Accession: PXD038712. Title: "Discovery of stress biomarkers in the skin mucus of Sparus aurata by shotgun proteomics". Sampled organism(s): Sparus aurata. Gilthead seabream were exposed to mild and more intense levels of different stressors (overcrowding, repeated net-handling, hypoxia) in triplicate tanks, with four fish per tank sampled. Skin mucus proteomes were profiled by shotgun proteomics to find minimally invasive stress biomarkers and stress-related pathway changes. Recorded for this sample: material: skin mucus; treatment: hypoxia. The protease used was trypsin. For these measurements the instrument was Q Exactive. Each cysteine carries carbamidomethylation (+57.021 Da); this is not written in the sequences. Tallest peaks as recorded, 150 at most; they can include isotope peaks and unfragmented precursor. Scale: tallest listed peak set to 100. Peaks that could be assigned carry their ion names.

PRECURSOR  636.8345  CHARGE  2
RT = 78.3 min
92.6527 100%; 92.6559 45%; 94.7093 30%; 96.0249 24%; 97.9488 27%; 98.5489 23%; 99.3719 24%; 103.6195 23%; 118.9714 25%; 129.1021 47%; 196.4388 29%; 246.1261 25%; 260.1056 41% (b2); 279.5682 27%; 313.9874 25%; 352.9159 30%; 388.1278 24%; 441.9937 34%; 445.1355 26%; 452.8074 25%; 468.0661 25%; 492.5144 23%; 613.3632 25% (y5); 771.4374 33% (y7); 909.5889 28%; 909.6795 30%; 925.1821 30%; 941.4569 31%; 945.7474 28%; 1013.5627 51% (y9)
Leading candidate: VCLESAVELPR (0.90)
Explained intensity: 16% | Protein: BRCA1/BRCA2-containing complex subunit 3 (BRCC3, A0A671VMT1) | Location: 180-190 | Organism: Sparus aurata | Order not shown by the fragments: V1-C2, L3-E4, S5-A6, V7-R11